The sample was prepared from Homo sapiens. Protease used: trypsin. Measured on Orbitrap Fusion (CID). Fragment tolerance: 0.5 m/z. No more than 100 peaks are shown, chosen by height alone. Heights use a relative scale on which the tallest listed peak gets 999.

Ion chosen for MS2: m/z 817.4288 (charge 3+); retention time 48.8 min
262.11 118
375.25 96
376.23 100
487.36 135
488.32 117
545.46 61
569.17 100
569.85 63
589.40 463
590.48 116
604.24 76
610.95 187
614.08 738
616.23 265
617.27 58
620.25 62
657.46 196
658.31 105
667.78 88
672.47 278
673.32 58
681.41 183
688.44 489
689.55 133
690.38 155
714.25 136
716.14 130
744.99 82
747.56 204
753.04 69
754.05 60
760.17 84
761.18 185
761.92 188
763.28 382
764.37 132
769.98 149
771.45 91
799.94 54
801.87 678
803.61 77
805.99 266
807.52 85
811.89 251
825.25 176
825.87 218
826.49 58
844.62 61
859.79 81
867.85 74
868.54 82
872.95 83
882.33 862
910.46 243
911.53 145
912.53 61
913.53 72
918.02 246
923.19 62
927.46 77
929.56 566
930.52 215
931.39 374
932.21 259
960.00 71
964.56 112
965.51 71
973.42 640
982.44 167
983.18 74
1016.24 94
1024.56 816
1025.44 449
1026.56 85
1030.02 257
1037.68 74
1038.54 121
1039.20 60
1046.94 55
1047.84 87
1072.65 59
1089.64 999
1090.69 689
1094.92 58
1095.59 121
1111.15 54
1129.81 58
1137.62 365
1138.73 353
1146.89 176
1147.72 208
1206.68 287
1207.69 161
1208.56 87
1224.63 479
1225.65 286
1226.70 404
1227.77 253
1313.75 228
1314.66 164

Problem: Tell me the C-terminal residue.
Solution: Arginine (R)

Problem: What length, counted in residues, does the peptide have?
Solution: 18 residues in total.

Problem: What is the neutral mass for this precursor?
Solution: From (m/z − 1.00728) × 3 we get 2449.265 Da.

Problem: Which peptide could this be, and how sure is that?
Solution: (+229.16)-QEEFFNLSHC(+57.02)QLVTLISR (99%)

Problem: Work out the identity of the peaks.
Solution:
262.11 → y2
375.25 → y3
487.36 → b2
488.32 → y4
545.46 → y9++
589.40 → y5
590.48 → y5 13C
614.08 → y10++
657.46 → y11++
672.47 → b9-H2O++
681.41 → b9++
688.44 → y6
689.55 → y6 13C
714.25 → y12++
763.28 → b4
764.37 → b4 13C
825.87 → b11++
844.62 → y14++
872.95 → b12-H2O++
882.33 → b12++
910.46 → b5
911.53 → b5 13C
918.02 → y15++
929.56 → y8
930.52 → y8 13C
931.39 → b13++
982.44 → y16++ or b14++
1024.56 → b6
1025.44 → b6 13C
1046.94 → y17++
1072.65 → y9-NH3
1089.64 → y9
1090.69 → y9 13C
1137.62 → b7
1206.68 → b8-H2O
1207.69 → b8-H2O 13C
1224.63 → b8
1225.65 → b8 13C
1226.70 → y10
1227.77 → y10 13C
1313.75 → y11
1314.66 → y11 13C

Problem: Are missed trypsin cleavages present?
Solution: No, none.

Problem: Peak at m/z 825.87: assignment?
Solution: m/z 825.87 is labelled b11++, which refers to the first 11 residues (QEEFFNLSHCQ), charge 2+.

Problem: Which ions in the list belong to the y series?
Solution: y2, y3, y4, y5, y6, y8, y9, y10, y11, y12, y14, y15 and y17.

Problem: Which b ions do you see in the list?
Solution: b2, b4, b5, b6, b7, b8, b9, b11, b12 and b13.